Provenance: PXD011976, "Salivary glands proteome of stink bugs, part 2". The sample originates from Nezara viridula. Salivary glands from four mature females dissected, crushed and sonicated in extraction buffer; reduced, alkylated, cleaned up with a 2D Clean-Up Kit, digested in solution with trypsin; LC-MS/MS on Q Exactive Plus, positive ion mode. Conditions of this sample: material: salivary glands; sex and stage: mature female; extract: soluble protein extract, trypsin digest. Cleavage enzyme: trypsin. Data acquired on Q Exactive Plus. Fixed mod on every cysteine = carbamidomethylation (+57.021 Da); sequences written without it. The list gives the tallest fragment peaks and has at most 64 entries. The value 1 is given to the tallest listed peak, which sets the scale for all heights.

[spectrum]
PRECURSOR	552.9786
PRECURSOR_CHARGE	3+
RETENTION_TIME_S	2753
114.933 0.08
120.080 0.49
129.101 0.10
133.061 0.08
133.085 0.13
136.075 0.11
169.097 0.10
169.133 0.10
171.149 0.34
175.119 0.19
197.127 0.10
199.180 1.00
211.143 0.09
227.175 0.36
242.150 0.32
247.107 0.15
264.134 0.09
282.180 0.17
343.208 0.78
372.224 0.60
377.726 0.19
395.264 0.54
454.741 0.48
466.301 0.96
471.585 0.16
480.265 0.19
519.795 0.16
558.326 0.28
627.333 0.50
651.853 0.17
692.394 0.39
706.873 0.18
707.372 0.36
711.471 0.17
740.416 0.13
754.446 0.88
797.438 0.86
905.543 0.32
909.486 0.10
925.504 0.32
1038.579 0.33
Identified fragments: 120.080 Imm-F, 136.075 Imm-Y, 169.097 internal-PA, 175.119 y(1), 199.180 a(2), 227.175 b(2), 242.150 internal-LQ, 343.208 y(3), 454.741 y(8)-NH3++, 480.265 y(4), 519.795 y(9)++, 627.333 y(5), 651.853 y(11)++, 706.873 y(12)-H2O++, 707.372 y(12)-NH3++, 740.416 y(6), 797.438 y(7), 925.504 y(8), 1038.579 y(9)
Peptide: ILQYTLQGLFHPAR
Match probability: 99%
Modified residues: none; Elemental formula: C78H121N21O19; Precursor mass error: -0.5 ppm; Share of listed intensity explained: 54%; Cleavages seen: 10 of 13; Species: Nezara viridula